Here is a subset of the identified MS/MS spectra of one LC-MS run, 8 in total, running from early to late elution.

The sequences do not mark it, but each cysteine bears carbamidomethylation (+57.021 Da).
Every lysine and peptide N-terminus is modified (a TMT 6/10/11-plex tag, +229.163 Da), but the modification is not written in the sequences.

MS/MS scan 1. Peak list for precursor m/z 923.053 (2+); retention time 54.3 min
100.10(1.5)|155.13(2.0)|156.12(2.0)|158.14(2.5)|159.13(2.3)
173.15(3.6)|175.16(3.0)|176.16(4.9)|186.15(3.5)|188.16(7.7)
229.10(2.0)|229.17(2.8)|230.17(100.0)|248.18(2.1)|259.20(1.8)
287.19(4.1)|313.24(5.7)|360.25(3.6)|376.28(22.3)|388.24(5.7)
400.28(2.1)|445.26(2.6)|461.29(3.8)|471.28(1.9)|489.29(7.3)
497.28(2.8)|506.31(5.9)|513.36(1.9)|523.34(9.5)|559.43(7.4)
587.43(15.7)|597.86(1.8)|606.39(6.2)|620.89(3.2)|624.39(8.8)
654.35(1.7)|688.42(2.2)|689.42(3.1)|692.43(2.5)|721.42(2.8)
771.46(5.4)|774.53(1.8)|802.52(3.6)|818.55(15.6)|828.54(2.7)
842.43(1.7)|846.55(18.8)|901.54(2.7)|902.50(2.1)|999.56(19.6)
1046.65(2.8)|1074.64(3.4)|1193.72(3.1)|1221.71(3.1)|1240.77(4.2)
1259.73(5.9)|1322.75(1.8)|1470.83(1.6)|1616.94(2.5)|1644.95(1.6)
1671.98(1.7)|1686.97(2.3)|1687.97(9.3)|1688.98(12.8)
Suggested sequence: GTTKPMFTFK
Probability: 99%
Close rivals: none
Annotation: whole tag 230.17 | y1+ 376.28 | y6+ 999.56 | b4+ 846.55 | a4+ 818.55 | y2+ 523.34 | y3+ 624.39 | b3+ 489.29 | y3-H2O+ 606.39 | y2-NH3+ 506.31 | b2+ 388.24 | y4+ 771.46 | b1+ 287.19 | a3+ 461.29 | a2+ 360.25 | b6+ 1074.64 | a7+ 1193.72 | b7+ 1221.71 | a6+ 1046.65 | b4-H2O+ 828.54 | y5+ 902.50 | b3-H2O+ 471.28 | a1+ 259.20 | b8+ 1322.75

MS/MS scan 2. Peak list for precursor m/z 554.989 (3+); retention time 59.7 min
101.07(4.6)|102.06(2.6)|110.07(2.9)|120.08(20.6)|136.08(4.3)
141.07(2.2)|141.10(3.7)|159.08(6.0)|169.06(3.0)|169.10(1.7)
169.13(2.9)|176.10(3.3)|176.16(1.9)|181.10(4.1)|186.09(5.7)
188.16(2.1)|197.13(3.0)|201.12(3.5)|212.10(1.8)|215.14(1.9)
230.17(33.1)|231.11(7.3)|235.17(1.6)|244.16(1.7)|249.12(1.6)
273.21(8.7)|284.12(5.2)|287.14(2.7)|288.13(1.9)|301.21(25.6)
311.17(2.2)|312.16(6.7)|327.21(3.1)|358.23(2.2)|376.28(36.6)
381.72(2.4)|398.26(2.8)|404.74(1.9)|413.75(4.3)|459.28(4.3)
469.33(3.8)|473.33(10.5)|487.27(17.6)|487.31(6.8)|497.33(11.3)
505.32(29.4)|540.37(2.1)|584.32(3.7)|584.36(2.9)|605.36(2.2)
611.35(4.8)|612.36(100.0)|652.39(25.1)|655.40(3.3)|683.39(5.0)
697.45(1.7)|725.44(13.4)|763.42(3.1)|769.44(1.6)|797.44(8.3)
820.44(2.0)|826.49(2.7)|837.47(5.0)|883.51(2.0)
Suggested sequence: APVDITGQFEK
Probability: 99%
Close rivals: none
Annotation: b4+ 612.36 | y1+ 376.28 | whole tag 230.17 | y2+ 505.32 | b1+ 301.21 | y3+ 652.39 | immonium F 120.08 | b5+ 725.44 | b3+ 497.33 | a1+ 273.21 | y2-H2O+ 487.31 | int PVD 312.16 | int TG 159.08 | int GQ 186.09 | y5+ 837.47 | immonium Q 101.07 | a3+ 469.33 | y4-NH3+ 763.42 | int PV 197.13 | int PV-CO 169.13 | a4+ 584.36 | b2+ 398.26 | b6+ 826.49 | int TGQ 287.14 | immonium E 102.06 | y4-H2O++ 381.72 | int TG-H2O 141.07 | b7+ 883.51 | y5-NH3+ 820.44 | int IT 215.14 | a5+ 697.45 | y2-H2O++ 244.16

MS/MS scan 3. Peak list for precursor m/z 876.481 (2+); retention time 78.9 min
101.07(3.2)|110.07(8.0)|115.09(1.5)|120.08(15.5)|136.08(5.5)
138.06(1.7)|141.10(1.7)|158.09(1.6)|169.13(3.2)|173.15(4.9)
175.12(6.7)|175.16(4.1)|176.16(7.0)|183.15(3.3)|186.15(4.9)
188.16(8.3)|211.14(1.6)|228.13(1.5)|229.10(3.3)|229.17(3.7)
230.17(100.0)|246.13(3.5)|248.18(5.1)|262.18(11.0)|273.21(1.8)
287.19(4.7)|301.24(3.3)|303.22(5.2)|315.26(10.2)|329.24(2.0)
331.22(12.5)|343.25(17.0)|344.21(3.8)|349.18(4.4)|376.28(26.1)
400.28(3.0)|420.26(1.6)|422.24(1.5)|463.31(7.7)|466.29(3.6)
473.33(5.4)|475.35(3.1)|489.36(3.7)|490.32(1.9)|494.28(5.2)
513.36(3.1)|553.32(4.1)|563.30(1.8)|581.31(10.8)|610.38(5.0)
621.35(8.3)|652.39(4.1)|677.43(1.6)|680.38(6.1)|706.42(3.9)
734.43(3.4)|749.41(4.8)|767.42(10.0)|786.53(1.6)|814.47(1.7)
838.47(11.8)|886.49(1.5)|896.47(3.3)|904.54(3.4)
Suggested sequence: TYSVSFPMFSK
Probability: 99%
Close rivals: none
Annotation: whole tag 230.17 | y1+ 376.28 | immonium F 120.08 | b1+ 331.22 | y5+ 838.47 | b3+ 581.31 | b5+ 767.42 | y2+ 463.31 | b4+ 680.38 | immonium Y 136.08 | b2+ 494.28 | a1+ 303.22 | y3+ 610.38 | b5-H2O+ 749.41 | a3+ 553.32 | a4+ 652.39 | a2+ 466.29 | b6-H2O+ 896.47 | b3-H2O+ 563.30

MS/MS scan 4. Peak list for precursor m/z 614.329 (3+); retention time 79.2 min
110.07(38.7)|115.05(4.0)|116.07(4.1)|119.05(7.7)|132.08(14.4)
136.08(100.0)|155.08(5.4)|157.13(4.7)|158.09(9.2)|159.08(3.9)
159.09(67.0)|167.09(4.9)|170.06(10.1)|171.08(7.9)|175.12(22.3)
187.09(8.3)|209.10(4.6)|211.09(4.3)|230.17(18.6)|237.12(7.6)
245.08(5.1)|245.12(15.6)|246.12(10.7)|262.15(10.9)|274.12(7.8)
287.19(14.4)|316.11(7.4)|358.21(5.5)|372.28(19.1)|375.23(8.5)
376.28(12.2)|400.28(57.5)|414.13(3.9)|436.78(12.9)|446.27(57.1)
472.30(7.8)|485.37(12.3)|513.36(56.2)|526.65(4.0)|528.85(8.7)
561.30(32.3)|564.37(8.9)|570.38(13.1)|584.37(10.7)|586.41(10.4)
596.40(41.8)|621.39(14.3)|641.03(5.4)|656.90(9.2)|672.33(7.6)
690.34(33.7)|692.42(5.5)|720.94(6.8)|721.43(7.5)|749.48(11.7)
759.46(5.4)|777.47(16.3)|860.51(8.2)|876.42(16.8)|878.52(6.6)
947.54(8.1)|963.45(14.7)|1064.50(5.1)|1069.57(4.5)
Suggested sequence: GLLTYTSWEDALSR
Probability: 99%
Close rivals: none
Annotation: immonium Y 136.08 | immonium W 159.09 | b2+ 400.28 | y4+ 446.27 | b3+ 513.36 | b4-H2O+ 596.40 | y6+ 690.34 | y5+ 561.30 | y1+ 175.12 | a2+ 372.28 | whole tag 230.17 | y7+ 876.42 | b5+ 777.47 | y2-NH3+ 245.12 | y8+ 963.45 | b1+ 287.19 | a3+ 485.37 | a5+ 749.48 | y2+ 262.15 | int SW-CO 246.12 | y1-NH3+ 158.09 | y3+ 375.23 | b6-H2O+ 860.51 | b7-H2O+ 947.54 | int SW 274.12 | y6-H2O+ 672.33 | int EDA 316.11 | b6+ 878.52 | y3-NH3+ 358.21 | b5-H2O+ 759.46 | y9+ 1064.50 | int ED 245.08

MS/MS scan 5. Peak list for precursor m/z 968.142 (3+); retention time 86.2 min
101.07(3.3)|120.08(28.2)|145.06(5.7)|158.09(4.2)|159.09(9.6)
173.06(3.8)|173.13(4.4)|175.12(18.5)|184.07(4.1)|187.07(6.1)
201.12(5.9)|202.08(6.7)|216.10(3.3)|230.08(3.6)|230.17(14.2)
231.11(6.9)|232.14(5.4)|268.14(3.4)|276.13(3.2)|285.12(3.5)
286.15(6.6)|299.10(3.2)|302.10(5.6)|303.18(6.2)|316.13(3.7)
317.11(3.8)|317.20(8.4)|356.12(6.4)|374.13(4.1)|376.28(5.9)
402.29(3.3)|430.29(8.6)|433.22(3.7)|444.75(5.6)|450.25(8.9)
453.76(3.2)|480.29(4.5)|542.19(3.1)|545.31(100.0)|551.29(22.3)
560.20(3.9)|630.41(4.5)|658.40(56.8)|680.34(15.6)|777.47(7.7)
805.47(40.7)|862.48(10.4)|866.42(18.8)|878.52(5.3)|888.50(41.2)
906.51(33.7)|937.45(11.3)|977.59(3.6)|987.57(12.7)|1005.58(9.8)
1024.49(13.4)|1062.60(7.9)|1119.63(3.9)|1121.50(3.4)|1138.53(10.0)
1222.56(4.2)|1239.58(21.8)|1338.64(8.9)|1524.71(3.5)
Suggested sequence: SLDIFTVGGSGDGEVTNSAWETFQR
Probability: 99%
Close rivals: none
Annotation: b3+ 545.31 | b4+ 658.40 | b6-H2O+ 888.50 | b5+ 805.47 | b6+ 906.51 | immonium F 120.08 | y4+ 551.29 | y10+ 1239.58 | y6+ 866.42 | y1+ 175.12 | y5+ 680.34 | whole tag 230.17 | y8+ 1024.49 | b7-H2O+ 987.57 | y7+ 937.45 | y9+ 1138.53 | b7+ 1005.58 | immonium W 159.09 | y11+ 1338.64 | y3+ 450.25 | b2+ 430.29 | b1+ 317.20 | b8+ 1062.60 | a5+ 777.47 | int NS 202.08 | y2-NH3+ 286.15 | y2+ 303.18 | int GE 187.07 | int TV 201.12 | int GS 145.06 | int DGE 302.10 | a6+ 878.52 | a4+ 630.41 | int TV-CO 173.13 | y10-NH3+ 1222.56 | y1-NH3+ 158.09 | int NS-H2O 184.07 | b9+ 1119.63 | int GSGD 317.11 | int GD 173.06 | int WE 316.13 | y3-NH3+ 433.22 | int GDG 230.08 | a7+ 977.59 | y13+ 1524.71 | y9-NH3+ 1121.50 | a2+ 402.29 | immonium Q 101.07 | int TN 216.10 | int FQ 276.13

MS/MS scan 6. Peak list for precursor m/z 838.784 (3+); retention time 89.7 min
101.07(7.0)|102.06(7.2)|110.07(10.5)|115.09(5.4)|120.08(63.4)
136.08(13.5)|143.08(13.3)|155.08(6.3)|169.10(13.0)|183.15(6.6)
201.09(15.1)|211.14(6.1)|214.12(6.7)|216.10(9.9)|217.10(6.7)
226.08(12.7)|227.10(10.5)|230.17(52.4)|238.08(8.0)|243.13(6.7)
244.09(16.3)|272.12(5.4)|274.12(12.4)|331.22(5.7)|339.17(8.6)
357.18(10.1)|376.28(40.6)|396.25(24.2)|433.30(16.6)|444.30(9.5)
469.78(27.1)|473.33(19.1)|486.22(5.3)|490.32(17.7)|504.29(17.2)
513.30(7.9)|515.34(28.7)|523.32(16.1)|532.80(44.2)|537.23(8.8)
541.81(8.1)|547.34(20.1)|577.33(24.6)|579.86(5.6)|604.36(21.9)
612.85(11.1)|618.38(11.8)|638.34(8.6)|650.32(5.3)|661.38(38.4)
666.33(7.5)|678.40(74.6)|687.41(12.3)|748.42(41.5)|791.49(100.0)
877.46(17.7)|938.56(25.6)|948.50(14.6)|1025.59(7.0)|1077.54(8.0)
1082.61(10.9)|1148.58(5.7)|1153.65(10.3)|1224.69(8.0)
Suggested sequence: TLAYLFSGAAAAAEAESGGGGGK
Probability: 99%
Close rivals: none
Annotation: b5+ 791.49 | b4+ 678.40 | immonium F 120.08 | whole tag 230.17 | y7+ 748.42 | y1+ 376.28 | y6+ 661.38 | b3+ 515.34 | b6+ 938.56 | y5+ 604.36 | y4+ 547.34 | y8+ 877.46 | y3+ 490.32 | y2+ 433.30 | int AE 201.09 | y9+ 948.50 | immonium Y 136.08 | int AA 143.08 | b8+ 1082.61 | b9+ 1153.65 | int SGA 216.10 | b2+ 444.30 | y10+ 1077.54 | b10+ 1224.69 | immonium E 102.06 | b7+ 1025.59 | int AAA 214.12 | y11+ 1148.58 | b1+ 331.22 | int AA-CO 115.09 | int AAE 272.12

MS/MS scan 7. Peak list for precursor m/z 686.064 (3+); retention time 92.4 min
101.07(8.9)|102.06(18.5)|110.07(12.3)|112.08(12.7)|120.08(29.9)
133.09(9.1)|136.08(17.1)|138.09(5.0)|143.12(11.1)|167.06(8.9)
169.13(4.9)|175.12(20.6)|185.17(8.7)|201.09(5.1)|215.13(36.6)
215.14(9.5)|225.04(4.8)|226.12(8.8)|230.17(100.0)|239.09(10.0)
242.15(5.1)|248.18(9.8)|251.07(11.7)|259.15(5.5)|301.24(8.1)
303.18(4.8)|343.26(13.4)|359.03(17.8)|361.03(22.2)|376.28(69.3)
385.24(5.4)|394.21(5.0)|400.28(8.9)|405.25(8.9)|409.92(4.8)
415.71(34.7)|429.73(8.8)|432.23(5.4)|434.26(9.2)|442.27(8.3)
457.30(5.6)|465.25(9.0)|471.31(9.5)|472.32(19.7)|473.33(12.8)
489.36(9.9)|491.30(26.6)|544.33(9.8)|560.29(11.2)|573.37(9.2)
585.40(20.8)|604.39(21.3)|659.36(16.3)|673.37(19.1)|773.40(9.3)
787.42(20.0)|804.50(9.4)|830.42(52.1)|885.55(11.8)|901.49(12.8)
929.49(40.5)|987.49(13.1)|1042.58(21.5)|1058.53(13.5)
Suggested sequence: INSENAEALAQLLTLAR
Probability: 99%
Close rivals: none
Annotation: whole tag 230.17 | y1+ 175.12 | b5+ 787.42 | b4+ 673.37 | immonium E 102.06 | b8+ 1058.53 | b1+ 343.26 | b7+ 987.49 | y8+ 885.55 | b3+ 544.33 | y5+ 573.37 | immonium Q 101.07 | y4-H2O+ 442.27 | b2+ 457.30

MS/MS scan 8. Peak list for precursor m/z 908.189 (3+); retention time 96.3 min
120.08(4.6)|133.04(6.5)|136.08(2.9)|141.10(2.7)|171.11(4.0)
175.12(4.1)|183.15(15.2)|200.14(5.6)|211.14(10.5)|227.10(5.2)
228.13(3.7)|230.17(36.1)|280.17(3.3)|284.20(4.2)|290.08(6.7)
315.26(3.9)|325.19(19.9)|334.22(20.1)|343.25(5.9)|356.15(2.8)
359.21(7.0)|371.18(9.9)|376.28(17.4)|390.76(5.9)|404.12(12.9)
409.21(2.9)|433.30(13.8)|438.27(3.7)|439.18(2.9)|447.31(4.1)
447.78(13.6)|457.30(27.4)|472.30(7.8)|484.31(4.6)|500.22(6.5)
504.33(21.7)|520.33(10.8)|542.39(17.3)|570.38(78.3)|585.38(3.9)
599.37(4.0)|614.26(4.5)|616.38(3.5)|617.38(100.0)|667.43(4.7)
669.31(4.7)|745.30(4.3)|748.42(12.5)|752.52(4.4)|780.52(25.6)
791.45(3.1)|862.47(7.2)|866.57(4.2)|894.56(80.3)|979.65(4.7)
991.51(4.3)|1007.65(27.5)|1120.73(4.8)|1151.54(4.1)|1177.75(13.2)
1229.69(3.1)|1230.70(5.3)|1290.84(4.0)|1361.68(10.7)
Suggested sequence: LNLPINIIGLAPLCENMPSGK
Probability: 99%
Close rivals: none
Annotation: y4+ 617.38 | b6+ 894.56 | b3+ 570.38 | whole tag 230.17 | b7+ 1007.65 | b2+ 457.30 | b5+ 780.52 | int NLP 325.19 | y1+ 376.28 | a3+ 542.39 | int LP-CO 183.15 | y2+ 433.30 | b9+ 1177.75 | int CEN 404.12 | y5+ 748.42 | y3+ 520.33 | y10+ 1361.68 | int LP 211.14 | int PLC 371.18 | y6+ 862.47 | int CE 290.08 | int PLCE 500.22 | immonium C(cam) 133.04 | b1+ 343.25 | int NL-CO 200.14 | b8+ 1120.73 | a7+ 979.65 | b4+ 667.43 | int PLCEN 614.26 | a5+ 752.52 | int PLCENM 745.30 | y7+ 991.51 | a6+ 866.57 | int IIG 284.20 | y8+ 1151.54 | int IG 171.11 | y4-H2O+ 599.37 | b10+ 1290.84 | a1+ 315.26 | int NL 228.13 | int NLPI 438.27

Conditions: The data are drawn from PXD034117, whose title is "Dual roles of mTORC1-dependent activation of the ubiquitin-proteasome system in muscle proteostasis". Derived from Mus musculus. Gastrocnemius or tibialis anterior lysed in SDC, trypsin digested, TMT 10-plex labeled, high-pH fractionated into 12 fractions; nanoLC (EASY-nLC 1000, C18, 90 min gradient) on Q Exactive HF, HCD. Enzyme used for proteolysis: trypsin. Instrument of acquisition: Q Exactive HF.